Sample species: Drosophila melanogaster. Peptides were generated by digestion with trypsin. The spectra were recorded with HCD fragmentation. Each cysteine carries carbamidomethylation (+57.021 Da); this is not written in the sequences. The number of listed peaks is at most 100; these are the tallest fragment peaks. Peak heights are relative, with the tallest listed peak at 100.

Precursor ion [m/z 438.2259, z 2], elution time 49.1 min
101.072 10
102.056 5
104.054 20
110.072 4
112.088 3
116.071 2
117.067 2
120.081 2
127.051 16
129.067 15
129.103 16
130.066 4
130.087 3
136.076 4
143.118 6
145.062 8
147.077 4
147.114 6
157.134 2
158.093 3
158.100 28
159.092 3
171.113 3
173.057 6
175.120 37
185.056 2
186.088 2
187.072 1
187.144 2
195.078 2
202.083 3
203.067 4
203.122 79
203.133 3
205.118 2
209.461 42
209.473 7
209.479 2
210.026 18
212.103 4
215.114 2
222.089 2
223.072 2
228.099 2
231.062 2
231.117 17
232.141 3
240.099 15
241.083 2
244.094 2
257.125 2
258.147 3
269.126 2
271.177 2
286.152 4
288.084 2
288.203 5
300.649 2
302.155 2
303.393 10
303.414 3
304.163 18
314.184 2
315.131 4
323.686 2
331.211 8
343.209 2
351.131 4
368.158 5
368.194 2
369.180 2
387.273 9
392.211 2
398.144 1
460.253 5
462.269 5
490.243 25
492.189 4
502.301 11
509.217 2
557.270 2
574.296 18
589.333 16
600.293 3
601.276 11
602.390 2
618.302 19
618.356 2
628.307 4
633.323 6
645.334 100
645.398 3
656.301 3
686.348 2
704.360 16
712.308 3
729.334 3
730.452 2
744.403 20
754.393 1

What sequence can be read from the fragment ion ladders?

Neutral mass 874.437 Da (precursor m/z 438.2259, 2+).

Starting from water plus a proton (19.018), the y series reads from the C-terminus:
y1 175.120: +156.102 = R
y2 232.141: +57.021 = G
y3 331.211: +99.070 = V
y4 460.253: +129.042 = E
y5 574.296: +114.043 = N
y6 645.334: +71.038 = A
y7 744.403: +99.069 = V
Between the last y ion and the whole peptide (MH+): 131.04 = M

In the b series, reading runs from the N-terminus and begins at a proton (1.007):
b2 231.117: +230.110 = tentatively E + T, or M + V, order unknown
b3 302.155: +71.038 = A

The matching sequence is MVANEVGR, which has a calculated mass of 874.433 Da.

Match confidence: 99%
Fragment assignments:
- 175.120: y1
- 232.141: y2
- 331.211: y3
- 460.253: y4
- 574.296: y5
- 645.334: y6
- 744.403: y7
- 231.117: b2
- 302.155: b3
- 158.093: y1-NH3
- 215.114: y2-NH3
- 314.184: y3-NH3
- 557.270: y5-NH3
- 628.307: y6-NH3
- 203.122: a2
- 315.131: int. ANE
- 102.056: immonium E
- 104.054: immonium M
- 112.088: immonium R-NH3